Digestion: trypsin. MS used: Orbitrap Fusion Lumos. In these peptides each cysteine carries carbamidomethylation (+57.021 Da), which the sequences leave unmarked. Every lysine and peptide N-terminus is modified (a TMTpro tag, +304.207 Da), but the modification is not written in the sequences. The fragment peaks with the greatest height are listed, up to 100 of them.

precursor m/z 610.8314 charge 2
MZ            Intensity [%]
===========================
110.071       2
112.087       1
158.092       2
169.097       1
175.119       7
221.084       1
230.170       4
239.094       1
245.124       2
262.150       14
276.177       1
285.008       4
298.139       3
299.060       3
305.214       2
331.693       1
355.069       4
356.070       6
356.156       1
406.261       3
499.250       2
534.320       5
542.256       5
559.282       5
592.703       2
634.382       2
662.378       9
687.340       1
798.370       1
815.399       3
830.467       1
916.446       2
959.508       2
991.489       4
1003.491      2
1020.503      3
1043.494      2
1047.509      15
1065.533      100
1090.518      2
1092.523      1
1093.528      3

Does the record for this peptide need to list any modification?
No.

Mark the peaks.
112.09 → imm(R-NH3)
158.09 → y1-NH3
175.12 → y1
245.12 → y2-NH3
262.15 → y2
298.14 → internal-PAE
305.21 → cleaved tag
406.26 → b1
534.32 → b2
542.26 → y5-NH3
559.28 → y5
634.38 → a3
662.38 → b3
687.34 → y6
798.37 → y7-NH3
815.40 → y7
830.47 → b5
959.51 → b6

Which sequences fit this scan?
#1 TQQPAESR	0.99

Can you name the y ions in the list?
y1, y2, y5, y6 and y7.

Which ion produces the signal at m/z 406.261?
It is b1 at m/z 406.261: the first residue (T), charge 1+.

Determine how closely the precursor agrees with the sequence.
From the calculated m/z, 610.8314, an error of +0.1 ppm follows.